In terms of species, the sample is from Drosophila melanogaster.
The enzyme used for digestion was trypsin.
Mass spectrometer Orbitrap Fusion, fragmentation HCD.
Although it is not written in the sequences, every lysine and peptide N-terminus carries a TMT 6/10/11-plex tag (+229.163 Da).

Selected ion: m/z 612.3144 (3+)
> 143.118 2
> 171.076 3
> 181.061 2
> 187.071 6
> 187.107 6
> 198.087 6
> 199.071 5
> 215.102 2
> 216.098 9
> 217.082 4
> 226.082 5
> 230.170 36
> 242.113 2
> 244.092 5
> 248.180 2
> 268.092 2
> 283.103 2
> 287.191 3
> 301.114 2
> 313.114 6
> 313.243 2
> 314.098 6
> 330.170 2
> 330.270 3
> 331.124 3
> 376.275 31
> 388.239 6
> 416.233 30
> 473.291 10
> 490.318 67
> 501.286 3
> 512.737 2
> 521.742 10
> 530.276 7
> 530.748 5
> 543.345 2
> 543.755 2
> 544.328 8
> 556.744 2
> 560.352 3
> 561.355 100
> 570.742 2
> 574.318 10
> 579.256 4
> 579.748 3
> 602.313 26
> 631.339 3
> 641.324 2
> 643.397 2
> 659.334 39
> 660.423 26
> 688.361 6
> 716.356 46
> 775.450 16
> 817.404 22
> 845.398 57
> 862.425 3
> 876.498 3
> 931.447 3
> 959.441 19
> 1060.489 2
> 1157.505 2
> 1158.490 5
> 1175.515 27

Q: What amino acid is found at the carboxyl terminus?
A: Lysine, i.e. K.

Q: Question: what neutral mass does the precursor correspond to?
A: Result 1833.921 Da; calc: (m/z − 1.00728) × 3.

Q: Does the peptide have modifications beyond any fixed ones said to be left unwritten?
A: None.

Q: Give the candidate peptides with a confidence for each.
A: GEWGGENTDVANK [almost certain]

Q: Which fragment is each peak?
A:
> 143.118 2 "?"
> 171.076 3 "?"
> 181.061 2 "?"
> 187.071 6 "int GE"
> 187.107 6 "int DV-CO"
> 198.087 6 "int NT-H2O"
> 199.071 5 "int TD-H2O"
> 215.102 2 "int DV"
> 216.098 9 "int NT"
> 217.082 4 "int TD"
> 226.082 5 "int EN-H2O"
> 230.170 36 "intact tag"
> 242.113 2 "?"
> 244.092 5 "int EN"
> 248.180 2 "?"
> 268.092 2 "?"
> 283.103 2 "int GEN-H2O"
> 287.191 3 "b1+"
> 301.114 2 "int GEN"
> 313.114 6 "int NTD-H2O"
> 313.243 2 "?"
> 314.098 6 "?"
> 330.170 2 "?"
> 330.270 3 "?"
> 331.124 3 "int NTD"
> 376.275 31 "y1+"
> 388.239 6 "a2+"
> 416.233 30 "b2+"
> 473.291 10 "y2-NH3+"
> 490.318 67 "y2+"
> 501.286 3 "?"
> 512.737 2 "?"
> 521.742 10 "?"
> 530.276 7 "?"
> 530.748 5 "?"
> 543.345 2 "y3-H2O+"
> 543.755 2 "?"
> 544.328 8 "y3-NH3+"
> 556.744 2 "?"
> 560.352 3 "?"
> 561.355 100 "y3+"
> 570.742 2 "?"
> 574.318 10 "a3+"
> 579.256 4 "?"
> 579.748 3 "?"
> 602.313 26 "b3+"
> 631.339 3 "a4+"
> 641.324 2 "b4-H2O+"
> 643.397 2 "y4-NH3+"
> 659.334 39 "b4+"
> 660.423 26 "y4+"
> 688.361 6 "a5+"
> 716.356 46 "b5+"
> 775.450 16 "y5+"
> 817.404 22 "a6+"
> 845.398 57 "b6+"
> 862.425 3 "?"
> 876.498 3 "y6+"
> 931.447 3 "a7+"
> 959.441 19 "b7+"
> 1060.489 2 "b8+"
> 1157.505 2 "b9-H2O+"
> 1158.490 5 "b9-NH3+"
> 1175.515 27 "b9+"

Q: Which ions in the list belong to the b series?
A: b1, b2, b3, b4, b5, b6, b7, b8 and b9.

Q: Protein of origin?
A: J domain-containing protein (jdp, Q9TVP3), residues 177 to 189; the same sequence is also encoded elsewhere (other genes: 1).

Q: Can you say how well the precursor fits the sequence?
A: Calc. m/z 612.3160, error -2.7 ppm.

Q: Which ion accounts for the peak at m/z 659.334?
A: You are looking at b4+ at m/z 659.334, which corresponds to the first 4 residues (GEWG), charge 1+.